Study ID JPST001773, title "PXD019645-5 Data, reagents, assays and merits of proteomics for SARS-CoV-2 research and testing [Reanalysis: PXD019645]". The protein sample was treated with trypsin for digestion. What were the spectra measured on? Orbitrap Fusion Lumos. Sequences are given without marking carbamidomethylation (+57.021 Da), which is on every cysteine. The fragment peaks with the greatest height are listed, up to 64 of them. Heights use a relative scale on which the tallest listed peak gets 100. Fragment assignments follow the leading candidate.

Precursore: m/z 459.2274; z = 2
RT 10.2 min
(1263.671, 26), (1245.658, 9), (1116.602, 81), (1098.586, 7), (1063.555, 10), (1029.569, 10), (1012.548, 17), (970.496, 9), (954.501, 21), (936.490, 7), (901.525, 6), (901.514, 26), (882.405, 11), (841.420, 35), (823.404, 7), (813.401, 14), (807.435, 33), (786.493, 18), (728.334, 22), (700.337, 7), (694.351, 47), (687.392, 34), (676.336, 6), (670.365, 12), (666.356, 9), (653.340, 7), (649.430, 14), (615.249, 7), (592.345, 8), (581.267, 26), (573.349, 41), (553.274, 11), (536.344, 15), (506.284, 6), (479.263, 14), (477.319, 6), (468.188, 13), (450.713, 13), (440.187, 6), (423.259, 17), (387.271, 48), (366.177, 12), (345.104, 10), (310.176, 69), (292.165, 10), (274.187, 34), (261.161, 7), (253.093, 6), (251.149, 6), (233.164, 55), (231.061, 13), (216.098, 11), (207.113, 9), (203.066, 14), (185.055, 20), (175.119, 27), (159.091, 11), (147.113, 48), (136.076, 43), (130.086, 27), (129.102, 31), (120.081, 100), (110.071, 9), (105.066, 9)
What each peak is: y3 = 387.271, y4 = 573.349, y2 = 274.187, y5 = 687.392, y1 = 175.119, a2 = 203.066, b2 = 231.061, prec-NH3^2 = 450.713, y5-NH3 = 670.365, W immonium = 159.091, b3 = 345.104
Shortlist: {"DDNWLVR": "confident, 99%"}
PTMs: none; Formula: C40H60N12O13; Calculated monoisotopic mass: 916.4403 Da; Precursor mass error: -0.0 ppm; Share of listed intensity explained: 20%; Bond coverage: 5 of 6; Neutral mass: 916.440 Da